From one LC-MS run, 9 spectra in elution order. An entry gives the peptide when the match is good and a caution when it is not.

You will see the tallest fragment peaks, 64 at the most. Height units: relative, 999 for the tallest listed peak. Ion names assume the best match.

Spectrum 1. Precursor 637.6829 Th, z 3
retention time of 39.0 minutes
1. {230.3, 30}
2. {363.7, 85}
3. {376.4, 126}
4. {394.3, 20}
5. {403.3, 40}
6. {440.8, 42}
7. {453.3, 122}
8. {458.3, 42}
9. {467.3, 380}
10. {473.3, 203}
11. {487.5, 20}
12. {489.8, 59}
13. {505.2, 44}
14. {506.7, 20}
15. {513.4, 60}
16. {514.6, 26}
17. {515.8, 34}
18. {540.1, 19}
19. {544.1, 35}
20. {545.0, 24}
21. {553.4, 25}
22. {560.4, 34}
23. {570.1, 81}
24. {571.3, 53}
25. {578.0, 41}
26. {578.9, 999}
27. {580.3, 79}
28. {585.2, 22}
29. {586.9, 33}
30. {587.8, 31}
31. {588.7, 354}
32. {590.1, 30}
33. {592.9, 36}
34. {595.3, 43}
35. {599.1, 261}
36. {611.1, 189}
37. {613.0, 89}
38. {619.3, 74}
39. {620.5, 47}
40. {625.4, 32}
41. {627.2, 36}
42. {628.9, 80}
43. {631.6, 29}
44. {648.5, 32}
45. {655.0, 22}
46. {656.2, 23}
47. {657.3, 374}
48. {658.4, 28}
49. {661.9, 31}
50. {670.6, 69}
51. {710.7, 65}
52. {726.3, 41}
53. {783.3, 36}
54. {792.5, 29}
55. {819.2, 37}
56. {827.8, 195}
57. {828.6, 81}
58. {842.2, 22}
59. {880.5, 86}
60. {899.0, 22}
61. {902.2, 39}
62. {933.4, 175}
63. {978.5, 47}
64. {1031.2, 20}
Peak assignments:
376.4  y1 +K[TMT6plex]
473.3  y2 +P
363.7  y5++ +VPG
880.5  y7 +PG
440.8  y7++
467.3  b7++
First choice: [TMT6plex]-GDRGMMGPPGVPGPK[TMT6plex]
Match confidence: 40%

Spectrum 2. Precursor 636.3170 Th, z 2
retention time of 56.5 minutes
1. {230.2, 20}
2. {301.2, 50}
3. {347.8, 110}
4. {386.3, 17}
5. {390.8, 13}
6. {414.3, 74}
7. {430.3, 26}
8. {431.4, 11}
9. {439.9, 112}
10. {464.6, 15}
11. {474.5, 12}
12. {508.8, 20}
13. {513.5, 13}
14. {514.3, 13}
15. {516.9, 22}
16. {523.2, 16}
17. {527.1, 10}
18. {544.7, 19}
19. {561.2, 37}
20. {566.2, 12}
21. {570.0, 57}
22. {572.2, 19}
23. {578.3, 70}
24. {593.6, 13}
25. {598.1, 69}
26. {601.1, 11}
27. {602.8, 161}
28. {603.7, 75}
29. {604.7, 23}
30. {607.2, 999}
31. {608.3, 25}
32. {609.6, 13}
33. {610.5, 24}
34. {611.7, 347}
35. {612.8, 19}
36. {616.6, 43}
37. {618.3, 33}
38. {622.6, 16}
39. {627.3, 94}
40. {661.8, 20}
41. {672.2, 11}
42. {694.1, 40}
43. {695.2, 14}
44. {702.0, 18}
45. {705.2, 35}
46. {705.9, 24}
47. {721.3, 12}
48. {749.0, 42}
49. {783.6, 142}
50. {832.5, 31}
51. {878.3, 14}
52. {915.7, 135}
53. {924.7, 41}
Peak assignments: nothing assigned
First choice: unassigned

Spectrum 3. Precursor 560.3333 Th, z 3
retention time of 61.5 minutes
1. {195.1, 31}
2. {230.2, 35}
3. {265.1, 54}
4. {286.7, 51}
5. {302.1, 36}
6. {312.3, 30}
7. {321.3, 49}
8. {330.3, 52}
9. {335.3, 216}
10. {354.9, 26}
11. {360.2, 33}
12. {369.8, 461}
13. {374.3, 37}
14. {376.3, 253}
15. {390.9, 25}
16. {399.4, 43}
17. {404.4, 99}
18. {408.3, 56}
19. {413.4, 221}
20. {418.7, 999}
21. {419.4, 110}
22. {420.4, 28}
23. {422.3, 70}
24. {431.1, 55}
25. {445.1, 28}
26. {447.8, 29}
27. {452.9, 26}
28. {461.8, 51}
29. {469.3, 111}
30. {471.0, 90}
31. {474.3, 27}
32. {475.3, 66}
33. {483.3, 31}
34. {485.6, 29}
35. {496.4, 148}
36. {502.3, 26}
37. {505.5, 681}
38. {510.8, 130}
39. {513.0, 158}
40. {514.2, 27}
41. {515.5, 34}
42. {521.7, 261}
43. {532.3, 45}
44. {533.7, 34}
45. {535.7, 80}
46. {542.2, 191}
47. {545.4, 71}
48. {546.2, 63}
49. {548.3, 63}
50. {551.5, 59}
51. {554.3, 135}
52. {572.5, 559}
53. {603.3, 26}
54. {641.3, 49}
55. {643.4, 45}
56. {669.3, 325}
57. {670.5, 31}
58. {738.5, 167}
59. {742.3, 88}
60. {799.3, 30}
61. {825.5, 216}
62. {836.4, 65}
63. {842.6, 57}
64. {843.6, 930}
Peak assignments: nothing assigned
First choice: unknown

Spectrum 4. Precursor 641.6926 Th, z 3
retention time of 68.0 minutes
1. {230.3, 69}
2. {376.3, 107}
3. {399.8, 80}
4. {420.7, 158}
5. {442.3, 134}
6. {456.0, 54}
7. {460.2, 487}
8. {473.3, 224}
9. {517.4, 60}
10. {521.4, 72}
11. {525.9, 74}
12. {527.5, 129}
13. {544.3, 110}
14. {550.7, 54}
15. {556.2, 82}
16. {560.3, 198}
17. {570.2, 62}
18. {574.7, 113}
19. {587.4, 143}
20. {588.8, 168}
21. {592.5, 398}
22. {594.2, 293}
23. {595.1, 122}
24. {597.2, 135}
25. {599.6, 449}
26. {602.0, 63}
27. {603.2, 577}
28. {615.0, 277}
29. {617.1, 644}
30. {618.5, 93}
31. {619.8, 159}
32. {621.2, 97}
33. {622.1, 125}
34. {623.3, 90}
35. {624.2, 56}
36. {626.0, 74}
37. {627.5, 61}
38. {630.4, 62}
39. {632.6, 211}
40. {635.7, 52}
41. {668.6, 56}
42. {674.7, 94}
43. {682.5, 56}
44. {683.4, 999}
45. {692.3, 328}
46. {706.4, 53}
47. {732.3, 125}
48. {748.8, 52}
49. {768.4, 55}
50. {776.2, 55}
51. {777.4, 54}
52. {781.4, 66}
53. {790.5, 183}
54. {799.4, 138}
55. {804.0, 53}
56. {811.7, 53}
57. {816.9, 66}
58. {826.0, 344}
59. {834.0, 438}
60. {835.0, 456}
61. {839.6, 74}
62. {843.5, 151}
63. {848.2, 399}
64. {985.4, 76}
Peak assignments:
460.2  y4
706.4  y6 +MD
587.4  b1 +[TMT6plex]-K[TMT6plex]
420.7  b3++ +PR
525.9  b5++ +PL
674.7  b7++ +S[Phospho]M
732.3  b8++ +D
839.6  b10++ +LT
442.3  y4-H2O
985.4  y9-H3PO4
619.8  y11-H3PO4++
626.0  b7-H3PO4++
683.4  b8-H3PO4++
790.5  b10-H3PO4++
826.0  b11-H3PO4++
560.3  b10+++ or b6-H3PO4++
First choice: [TMT6plex]-K[TMT6plex]PRPLS[Phospho]MDLTAR
Match confidence: 95%
Molecular formula: C75[13C]8H146N21[15N]2O24PS; From protein: Uncharacterized protein KIAA1671 (KIAA1671, Q9BY89)

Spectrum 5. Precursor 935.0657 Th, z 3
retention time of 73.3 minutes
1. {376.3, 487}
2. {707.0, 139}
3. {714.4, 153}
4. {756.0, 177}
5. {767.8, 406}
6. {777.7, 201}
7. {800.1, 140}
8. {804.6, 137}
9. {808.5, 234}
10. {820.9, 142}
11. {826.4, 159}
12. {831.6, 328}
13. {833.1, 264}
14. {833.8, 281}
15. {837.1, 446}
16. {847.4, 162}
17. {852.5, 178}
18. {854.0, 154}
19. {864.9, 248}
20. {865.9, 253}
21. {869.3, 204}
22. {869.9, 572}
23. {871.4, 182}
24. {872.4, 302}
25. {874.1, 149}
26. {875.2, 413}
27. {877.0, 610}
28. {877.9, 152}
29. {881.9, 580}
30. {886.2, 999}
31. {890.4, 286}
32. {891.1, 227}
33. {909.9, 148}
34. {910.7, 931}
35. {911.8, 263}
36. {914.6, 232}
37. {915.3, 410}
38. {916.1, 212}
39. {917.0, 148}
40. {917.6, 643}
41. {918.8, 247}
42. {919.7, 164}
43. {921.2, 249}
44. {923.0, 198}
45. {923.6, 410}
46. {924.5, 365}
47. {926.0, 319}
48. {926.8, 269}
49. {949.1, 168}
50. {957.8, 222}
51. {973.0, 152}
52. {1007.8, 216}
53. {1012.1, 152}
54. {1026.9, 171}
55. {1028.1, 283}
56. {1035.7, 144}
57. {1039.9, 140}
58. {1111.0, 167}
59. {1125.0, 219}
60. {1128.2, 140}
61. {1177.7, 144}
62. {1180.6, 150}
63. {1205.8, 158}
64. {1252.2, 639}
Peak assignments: nothing assigned
First choice: none found

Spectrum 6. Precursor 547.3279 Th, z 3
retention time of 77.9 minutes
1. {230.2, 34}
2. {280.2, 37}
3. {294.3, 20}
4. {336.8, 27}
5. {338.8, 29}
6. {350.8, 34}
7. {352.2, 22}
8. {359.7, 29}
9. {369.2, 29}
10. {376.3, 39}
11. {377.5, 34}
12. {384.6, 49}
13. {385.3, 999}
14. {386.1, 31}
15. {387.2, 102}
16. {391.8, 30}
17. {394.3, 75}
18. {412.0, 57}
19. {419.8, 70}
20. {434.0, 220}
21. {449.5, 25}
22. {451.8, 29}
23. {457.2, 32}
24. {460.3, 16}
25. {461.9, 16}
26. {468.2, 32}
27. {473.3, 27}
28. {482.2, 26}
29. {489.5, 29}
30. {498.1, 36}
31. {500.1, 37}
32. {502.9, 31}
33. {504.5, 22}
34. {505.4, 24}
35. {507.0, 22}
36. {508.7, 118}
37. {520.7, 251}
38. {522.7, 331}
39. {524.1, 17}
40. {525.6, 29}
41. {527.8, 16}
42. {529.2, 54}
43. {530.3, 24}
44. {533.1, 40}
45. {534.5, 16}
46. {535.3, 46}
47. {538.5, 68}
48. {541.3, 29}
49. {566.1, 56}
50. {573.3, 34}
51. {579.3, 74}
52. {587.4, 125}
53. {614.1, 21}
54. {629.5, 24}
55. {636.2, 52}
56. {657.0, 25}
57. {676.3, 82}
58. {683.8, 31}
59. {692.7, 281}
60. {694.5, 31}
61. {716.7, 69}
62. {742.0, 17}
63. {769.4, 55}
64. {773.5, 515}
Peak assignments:
369.2  y3 +PPR
579.3  y5 +PL
676.3  y6 +P
773.5  y7 +P
387.2  y7++
587.4  b1 +[TMT6plex]-K[TMT6plex]
385.3  b3-H3PO4++
434.0  b4-H3PO4++
522.7  b5-H2O++ or b5-NH3++
First choice: [TMT6plex]-K[TMT6plex]LS[Phospho]PPPLPPR
Match confidence: 70%

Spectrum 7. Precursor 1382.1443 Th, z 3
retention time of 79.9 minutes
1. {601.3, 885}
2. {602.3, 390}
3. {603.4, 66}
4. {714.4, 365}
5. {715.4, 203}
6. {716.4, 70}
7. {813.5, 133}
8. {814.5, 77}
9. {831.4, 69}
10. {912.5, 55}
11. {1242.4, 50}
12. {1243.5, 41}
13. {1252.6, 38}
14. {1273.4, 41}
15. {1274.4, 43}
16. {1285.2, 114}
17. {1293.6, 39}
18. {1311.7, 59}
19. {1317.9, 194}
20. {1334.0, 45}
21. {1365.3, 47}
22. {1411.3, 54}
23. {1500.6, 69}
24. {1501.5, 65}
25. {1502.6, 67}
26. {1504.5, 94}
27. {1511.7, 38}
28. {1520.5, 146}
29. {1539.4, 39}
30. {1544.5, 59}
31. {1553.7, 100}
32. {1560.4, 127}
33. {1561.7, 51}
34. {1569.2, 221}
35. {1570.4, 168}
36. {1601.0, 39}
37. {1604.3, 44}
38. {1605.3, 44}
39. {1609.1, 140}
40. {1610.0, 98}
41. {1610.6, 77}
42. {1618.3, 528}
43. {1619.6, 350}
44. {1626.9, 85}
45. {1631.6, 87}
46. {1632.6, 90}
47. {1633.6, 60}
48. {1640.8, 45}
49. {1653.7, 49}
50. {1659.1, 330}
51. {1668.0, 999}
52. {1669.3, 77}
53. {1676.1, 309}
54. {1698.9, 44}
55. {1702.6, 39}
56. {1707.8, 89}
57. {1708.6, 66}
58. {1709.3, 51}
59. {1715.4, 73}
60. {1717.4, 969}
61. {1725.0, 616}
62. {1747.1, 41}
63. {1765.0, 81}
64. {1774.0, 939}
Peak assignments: nothing assigned
First choice: none found

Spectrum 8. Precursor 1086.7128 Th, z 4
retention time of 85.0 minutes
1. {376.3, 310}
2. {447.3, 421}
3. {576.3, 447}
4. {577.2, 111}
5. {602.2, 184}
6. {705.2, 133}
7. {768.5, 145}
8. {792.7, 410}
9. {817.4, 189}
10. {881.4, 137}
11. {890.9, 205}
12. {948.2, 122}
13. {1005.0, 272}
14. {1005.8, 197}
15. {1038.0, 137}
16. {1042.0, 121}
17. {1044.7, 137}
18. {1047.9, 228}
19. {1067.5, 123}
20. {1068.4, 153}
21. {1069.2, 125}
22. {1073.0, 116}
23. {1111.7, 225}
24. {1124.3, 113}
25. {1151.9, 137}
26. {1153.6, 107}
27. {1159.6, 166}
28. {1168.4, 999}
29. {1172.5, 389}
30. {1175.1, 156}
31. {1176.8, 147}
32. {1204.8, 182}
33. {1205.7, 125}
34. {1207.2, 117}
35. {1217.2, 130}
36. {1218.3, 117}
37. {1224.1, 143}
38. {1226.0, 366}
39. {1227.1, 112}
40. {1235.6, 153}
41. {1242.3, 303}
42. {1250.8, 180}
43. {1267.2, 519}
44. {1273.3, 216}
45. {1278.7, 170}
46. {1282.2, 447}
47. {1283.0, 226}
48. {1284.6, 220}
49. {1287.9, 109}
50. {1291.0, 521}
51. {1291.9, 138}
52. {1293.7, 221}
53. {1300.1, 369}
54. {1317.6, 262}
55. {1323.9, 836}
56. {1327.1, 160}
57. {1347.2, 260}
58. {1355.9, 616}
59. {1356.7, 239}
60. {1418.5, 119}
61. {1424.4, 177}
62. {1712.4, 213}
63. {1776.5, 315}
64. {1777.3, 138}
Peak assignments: nothing assigned
First choice: unidentified

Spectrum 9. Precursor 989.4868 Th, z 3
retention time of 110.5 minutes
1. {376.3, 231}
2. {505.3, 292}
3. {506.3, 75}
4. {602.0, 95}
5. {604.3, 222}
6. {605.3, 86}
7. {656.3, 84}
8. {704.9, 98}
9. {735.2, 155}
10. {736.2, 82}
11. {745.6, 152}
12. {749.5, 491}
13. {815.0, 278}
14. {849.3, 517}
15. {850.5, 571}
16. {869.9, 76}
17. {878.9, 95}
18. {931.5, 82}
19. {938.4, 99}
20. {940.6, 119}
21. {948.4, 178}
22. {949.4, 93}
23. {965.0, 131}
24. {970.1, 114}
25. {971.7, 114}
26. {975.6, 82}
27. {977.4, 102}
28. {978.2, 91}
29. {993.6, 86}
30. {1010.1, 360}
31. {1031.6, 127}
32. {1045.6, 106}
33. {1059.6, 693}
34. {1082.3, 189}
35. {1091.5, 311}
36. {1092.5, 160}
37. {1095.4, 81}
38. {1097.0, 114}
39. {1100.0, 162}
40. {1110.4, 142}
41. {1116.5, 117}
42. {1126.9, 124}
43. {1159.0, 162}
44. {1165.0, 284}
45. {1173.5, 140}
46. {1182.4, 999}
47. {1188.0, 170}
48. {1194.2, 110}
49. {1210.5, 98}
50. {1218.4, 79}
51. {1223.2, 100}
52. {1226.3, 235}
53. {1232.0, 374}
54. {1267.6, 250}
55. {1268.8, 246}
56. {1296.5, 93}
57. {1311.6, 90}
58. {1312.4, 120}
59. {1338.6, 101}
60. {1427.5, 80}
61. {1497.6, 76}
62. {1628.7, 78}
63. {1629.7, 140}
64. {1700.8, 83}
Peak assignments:
376.3  y1 +K[TMT6plex]
505.3  y2 +E
604.3  y3 +V
849.3  y5 +NM
948.4  y6 +V
1210.5  y8 +DF
1267.6  y9 +G
1338.6  y10 +A
938.4  y15++
1312.4  y22++
1091.5  b8
1311.6  b10 +GY
656.3  b10++
1497.6  b12 +DA
749.5  b12++
1628.7  b13 +M
815.0  b13++
850.5  b14++ +A
878.9  b15++ +G
1010.1  b17++ +DF
1059.6  b18++ +V
1116.5  b19++ +N
1182.4  b20++ +M
1232.0  b21++ +V
1296.5  b22++ +E
931.5  y6-NH3
704.9  b11-H2O++
869.9  b15-H2O++
735.2  y11++ or y4
506.3  y2 isotope
605.3  y3 isotope
949.4  y6 isotope
1092.5  b8 isotope
First choice: [TMT6plex]-IMQSSSEVGYDAMAGDFVNMVEK[TMT6plex]
Match confidence: 99%
Molecular formula: C122[13C]8H206N28[15N]2O42S3; From protein: 60 kDa heat shock protein, mitochondrial (HSPD1, P10809)

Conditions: Source species: Homo sapiens. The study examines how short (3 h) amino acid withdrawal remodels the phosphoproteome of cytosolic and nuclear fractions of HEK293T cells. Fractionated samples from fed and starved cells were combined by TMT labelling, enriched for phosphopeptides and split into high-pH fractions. Enzymatic digestion was performed using trypsin. These are CID spectra acquired on Orbitrap Fusion Lumos. Fragment m/z values are accurate only to about 0.5.